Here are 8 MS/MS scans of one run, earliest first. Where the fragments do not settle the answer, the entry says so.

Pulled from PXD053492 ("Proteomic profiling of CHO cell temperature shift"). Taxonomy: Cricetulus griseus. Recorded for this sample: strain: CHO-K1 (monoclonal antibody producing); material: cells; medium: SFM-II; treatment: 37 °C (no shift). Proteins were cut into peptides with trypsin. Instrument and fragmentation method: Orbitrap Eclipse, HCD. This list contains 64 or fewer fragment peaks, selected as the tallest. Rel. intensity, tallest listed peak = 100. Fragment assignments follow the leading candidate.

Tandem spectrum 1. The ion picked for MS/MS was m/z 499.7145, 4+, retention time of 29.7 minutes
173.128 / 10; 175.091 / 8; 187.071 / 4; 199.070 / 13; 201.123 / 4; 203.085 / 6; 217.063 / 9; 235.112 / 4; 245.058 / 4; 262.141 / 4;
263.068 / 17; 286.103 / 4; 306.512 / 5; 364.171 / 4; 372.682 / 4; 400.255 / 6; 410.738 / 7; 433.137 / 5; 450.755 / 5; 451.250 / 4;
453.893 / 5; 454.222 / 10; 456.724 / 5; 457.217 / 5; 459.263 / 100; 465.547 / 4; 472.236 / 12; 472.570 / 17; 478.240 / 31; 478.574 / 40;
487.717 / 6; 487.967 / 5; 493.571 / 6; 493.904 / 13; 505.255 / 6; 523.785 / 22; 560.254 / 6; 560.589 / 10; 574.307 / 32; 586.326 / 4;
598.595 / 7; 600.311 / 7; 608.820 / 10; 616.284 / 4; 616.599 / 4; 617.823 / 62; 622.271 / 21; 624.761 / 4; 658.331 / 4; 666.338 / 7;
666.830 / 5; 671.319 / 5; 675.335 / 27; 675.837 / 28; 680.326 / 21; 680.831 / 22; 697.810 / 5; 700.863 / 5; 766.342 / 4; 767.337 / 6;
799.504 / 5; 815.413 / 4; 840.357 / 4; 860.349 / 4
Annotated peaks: 262.141 y2+ +DK | 505.255 y4+ +DK | 697.810 y11++ | 465.547 y11+++ | 766.342 y12++ +H | 560.254 y13+++ +F | 598.595 y14+++ +D | 622.271 y15+++ +A | 203.085 b2+ +MA | 372.682 y6-H2O++ | 624.761 y10-H2O++ | 175.091 a2+ | 560.589 y13+++ M+1
Suggested sequence: MADFHKEEMDEQDKDK
Reliability: 0.90

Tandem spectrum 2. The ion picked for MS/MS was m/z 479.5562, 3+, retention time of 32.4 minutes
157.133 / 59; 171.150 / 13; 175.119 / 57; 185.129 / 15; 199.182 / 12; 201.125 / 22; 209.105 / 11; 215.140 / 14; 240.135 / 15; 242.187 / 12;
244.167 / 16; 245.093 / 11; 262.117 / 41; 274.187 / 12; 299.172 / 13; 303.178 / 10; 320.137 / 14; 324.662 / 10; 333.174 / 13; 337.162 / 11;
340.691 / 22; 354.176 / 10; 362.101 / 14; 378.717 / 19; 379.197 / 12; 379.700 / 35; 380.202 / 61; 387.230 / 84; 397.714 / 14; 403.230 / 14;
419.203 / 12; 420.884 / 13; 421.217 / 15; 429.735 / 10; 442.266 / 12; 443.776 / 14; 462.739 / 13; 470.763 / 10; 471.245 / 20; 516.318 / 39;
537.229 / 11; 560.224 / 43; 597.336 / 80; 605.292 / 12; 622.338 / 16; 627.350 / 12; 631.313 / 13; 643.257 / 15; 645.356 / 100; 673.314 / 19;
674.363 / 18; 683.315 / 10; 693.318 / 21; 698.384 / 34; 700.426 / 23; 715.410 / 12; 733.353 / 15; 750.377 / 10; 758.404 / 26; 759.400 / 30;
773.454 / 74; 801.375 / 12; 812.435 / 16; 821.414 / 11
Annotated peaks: 537.229 y4+ | 693.318 y6+ +GV | 560.224 b4+ | 673.314 b5+ +L | 337.162 b5++ | 801.375 b7+ +AG
Suggested sequence: RQC[+57.0215]DLAGVETC[+57.0215]K
Reliability: 0.90

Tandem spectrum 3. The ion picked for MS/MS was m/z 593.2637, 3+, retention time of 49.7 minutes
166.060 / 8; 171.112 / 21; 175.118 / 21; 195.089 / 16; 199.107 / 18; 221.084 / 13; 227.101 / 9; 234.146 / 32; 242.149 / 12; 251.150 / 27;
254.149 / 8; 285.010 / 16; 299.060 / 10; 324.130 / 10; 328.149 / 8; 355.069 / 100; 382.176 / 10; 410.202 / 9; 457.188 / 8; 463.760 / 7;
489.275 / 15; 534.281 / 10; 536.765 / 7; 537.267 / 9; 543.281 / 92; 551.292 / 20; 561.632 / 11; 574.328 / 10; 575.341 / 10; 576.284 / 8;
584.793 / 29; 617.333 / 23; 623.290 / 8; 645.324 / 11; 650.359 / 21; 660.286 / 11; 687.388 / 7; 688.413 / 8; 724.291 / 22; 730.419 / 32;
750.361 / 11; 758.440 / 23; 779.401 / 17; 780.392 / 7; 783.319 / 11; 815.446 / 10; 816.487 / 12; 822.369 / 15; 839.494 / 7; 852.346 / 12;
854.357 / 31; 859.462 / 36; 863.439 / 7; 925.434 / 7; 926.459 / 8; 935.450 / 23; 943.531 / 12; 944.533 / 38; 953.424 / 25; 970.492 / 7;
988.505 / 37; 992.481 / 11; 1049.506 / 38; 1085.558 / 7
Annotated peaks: 175.118 y1+ +R | 724.291 y6+ | 852.346 y7+ +Q | 251.150 b2+ +IH | 551.292 b6+ | 650.359 b7+ +V | 779.401 b8+ +E
Suggested sequence: IHGGSVVEM[+15.9949]QGDEM[+15.9949]TR
Reliability: 0.90
Apparently also in the isolation window: HGELWC[+57.0215]AVSK [z=2] - 195.089 b2+ | 234.146 y2+ | 324.130 b3+ | 623.290 b5+ | 750.361 y6+ | 783.319 b6+ | 854.357 b7+ | 863.439 y7+ | 953.424 b8+ | 992.481 y8+ | 1049.506 y9+

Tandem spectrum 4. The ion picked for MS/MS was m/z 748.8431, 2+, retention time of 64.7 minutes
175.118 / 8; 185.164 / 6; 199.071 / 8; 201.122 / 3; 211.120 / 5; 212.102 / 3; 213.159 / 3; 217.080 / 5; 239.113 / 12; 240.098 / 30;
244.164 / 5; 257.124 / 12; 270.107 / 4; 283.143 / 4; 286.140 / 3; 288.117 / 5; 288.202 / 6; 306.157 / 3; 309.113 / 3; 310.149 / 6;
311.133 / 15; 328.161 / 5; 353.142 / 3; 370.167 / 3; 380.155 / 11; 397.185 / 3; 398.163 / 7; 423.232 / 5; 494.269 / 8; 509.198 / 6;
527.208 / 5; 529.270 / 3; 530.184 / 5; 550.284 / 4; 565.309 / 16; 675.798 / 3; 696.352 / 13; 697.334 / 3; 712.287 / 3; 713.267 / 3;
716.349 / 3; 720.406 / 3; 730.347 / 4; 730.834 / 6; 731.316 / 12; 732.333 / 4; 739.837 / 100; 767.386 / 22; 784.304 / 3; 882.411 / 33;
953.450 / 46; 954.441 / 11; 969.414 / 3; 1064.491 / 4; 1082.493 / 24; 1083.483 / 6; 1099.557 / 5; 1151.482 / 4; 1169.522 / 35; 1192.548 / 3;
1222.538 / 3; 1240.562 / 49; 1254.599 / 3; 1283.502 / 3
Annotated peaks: 175.118 y1+ +R | 423.232 y3+ +TF | 494.269 y4+ +A | 565.309 y5+ +A | 696.352 y6+ +M | 767.386 y7+ +A | 882.411 y8+ +D | 953.450 y9+ +A | 1082.493 y10+ +E | 1169.522 y11+ +S | 1240.562 y12+ +A | 257.124 b2+ +QQ | 328.161 b3+ +A | 1064.491 y10-H2O+ | 239.113 b2-H2O+ | 240.098 b2-NH3+ | 310.149 b3-H2O+ | 311.133 b3-NH3+ | 397.185 b4-H2O+ | 398.163 b4-NH3+ | 527.208 b5-NH3+ | 712.287 b7-H2O+ | 713.267 b7-NH3+ | 784.304 b8-NH3+ | 739.837 precursor-H2O++ | 199.071 int SE-H2O | 217.080 int SE | 270.107 int ASE-H2O | 288.117 int ASE
Suggested sequence: QQASEADAMAATFR
Reliability: 0.99

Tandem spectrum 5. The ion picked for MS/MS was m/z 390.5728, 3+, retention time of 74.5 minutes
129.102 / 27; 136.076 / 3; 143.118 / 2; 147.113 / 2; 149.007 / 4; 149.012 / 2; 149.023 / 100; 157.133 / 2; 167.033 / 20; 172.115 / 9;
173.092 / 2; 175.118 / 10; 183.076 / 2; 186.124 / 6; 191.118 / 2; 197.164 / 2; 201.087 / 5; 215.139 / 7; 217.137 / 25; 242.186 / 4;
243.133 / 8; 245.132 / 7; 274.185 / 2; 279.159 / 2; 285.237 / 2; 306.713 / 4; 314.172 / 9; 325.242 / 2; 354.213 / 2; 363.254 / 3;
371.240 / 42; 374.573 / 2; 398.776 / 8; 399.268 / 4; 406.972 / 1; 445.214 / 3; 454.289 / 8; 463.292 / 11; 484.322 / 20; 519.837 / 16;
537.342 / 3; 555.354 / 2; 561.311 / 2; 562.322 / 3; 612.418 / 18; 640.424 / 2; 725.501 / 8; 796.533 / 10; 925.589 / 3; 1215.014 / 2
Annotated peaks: 175.118 y1+ +R | 274.185 y2+ +V | 371.240 y3+ +P | 186.124 y3++ | 484.322 y4+ +L | 612.418 y5+ +K | 306.713 y5++ | 725.501 y6+ +L | 363.254 y6++ | 796.533 y7+ +A | 398.776 y7++ | 925.589 y8+ +E | 463.292 y8++ | 519.837 y9++ +L | 245.132 b2+ +ML | 445.214 b4+ +EA | 354.213 y3-NH3+ | 454.289 y8-H2O++ | 217.137 a2+ | 173.092 int EA-CO | 183.076 int EA-H2O | 201.087 int EA | 215.139 int LE-CO | 242.186 int LK | 243.133 int LE | 314.172 int LEA
Suggested sequence: MLEALKLPVR
Reliability: 0.99

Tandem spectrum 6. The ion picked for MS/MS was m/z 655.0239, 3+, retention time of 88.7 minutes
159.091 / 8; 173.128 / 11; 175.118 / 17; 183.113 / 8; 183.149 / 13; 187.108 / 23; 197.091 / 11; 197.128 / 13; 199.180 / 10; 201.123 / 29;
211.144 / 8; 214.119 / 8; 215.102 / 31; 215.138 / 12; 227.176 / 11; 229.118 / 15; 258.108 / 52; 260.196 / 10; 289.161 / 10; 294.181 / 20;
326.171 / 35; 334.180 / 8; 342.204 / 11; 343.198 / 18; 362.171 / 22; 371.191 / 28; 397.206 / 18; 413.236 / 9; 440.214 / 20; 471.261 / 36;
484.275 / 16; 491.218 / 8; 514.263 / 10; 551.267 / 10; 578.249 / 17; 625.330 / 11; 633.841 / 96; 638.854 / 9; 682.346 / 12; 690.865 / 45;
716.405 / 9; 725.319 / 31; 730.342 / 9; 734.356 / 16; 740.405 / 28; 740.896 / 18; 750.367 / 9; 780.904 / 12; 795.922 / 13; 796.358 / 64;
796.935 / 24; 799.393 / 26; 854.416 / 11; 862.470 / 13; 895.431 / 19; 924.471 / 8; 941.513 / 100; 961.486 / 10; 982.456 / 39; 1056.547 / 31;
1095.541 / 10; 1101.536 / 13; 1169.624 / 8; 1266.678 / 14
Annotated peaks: 175.118 y1+ +R | 716.405 y6+ | 941.513 y8+ +PQ | 471.261 y8++ | 1056.547 y9+ +D | 1169.624 y10+ +L | 1266.678 y11+ +P | 633.841 y11++ | 690.865 y12++ +N | 740.405 y13++ +V | 796.935 y14++ +L | 258.108 b3+ +AAD | 371.191 b4+ +L | 484.275 b5+ +L | 625.330 y11-NH3++ | 682.346 y12-NH3++ | 343.198 a4+ | 183.149 int PL-CO | 199.180 int LL-CO | 201.123 int DL-CO | 211.144 int PL | 214.119 int VN | 227.176 int LL | 229.118 int DL | 326.171 int PLD | 342.204 int DLL | 413.236 int ADLL | 440.214 int NPLD
Suggested sequence: AADLLVNPLDPQNADKIR
Reliability: 0.99
Apparently also in the isolation window: DVLSVAFSSDNR [z=2] - 215.102 b2+ | 289.161 y2+ | 491.218 y4+ | 578.249 y5+ | 725.319 y6+ | 796.358 y7+ | 895.431 y8+ | 982.456 y9+ | 1095.541 y10+

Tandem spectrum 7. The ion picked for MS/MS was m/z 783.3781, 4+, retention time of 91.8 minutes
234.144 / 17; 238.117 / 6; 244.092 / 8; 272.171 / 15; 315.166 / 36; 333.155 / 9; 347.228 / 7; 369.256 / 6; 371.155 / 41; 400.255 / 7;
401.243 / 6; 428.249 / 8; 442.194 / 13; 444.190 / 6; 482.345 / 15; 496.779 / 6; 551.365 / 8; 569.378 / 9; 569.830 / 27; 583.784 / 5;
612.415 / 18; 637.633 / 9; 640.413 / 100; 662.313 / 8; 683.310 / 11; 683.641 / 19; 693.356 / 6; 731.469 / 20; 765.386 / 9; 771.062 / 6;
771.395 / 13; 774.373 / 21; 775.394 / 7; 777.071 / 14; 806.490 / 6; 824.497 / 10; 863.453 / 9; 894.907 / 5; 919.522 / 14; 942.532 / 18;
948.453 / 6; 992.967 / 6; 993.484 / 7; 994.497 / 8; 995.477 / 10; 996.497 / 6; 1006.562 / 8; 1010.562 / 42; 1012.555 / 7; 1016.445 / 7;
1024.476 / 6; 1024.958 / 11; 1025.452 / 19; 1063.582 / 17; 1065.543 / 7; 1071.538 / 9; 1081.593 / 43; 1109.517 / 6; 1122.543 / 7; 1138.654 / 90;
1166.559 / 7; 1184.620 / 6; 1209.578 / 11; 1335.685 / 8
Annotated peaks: 347.228 y3+ +SLK | 1025.452 y17++ | 369.256 b3+ +RVI | 482.345 b4+ +I | 569.378 b5+ +S | 640.413 b6+ +A | 824.497 b8+ +PS | 1010.562 b10+ +AD | 1081.593 b11+ +A | 995.477 b27+++ | 1016.445 y17-H2O++ | 551.365 b5-H2O+ | 806.490 b8-H2O+ | 496.779 b10-H2O++ | 1063.582 b11-H2O+ | 612.415 a6+ | 315.166 int NSL | 371.155 int PSAD | 442.194 int PSADA
Suggested sequence: RVIISAPSADAPMFVM[+15.9949]GM[+15.9949]NQDKYDNSLK
Reliability: 0.40
Competing matches: RVIISAPSADAPM[+15.9949]FVMGM[+15.9949]NQDKYDNSLK [0.25]; RVIISAPSADAPM[+15.9949]FVM[+15.9949]GMNQDKYDNSLK [0.20]
Localization is not certain.

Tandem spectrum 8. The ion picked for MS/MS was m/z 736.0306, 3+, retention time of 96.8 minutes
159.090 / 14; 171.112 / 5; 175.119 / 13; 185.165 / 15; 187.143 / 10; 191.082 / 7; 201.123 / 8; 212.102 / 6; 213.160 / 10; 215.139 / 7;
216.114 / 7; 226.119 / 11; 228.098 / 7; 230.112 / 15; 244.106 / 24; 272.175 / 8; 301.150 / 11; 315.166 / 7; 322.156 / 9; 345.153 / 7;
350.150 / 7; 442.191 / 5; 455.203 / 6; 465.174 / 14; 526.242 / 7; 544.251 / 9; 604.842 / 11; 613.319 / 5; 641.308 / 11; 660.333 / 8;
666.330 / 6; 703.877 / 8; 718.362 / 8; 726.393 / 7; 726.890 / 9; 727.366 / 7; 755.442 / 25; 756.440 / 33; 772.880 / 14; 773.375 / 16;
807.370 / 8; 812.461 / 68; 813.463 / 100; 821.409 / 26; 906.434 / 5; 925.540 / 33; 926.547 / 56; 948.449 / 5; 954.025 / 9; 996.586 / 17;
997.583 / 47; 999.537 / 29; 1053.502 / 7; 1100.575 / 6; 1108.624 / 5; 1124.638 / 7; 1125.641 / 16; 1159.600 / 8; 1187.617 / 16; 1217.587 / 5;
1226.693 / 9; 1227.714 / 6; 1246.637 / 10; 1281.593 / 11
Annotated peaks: 660.333 y6+ | 807.370 y7+ +M[+15.9949] | 906.434 y8+ +V | 1053.502 y9+ +F | 1281.593 y11+ +PM | 641.308 y11++ | 213.160 b2+ +VI | 244.106 y4-NH3++ | 322.156 y6-NH3++ | 185.165 a2+
Suggested sequence: VIISAPSADAPMFVM[+15.9949]GVNQDK
Reliability: 0.90
Apparently also in the isolation window: GWTQALGPEQLLR [z=2] - 175.119 y1+ | 345.153 b3+ | 544.251 b5+ | 755.442 y6+ | 812.461 y7+ | 925.540 y8+ | 996.586 y9+ | 1124.638 y10+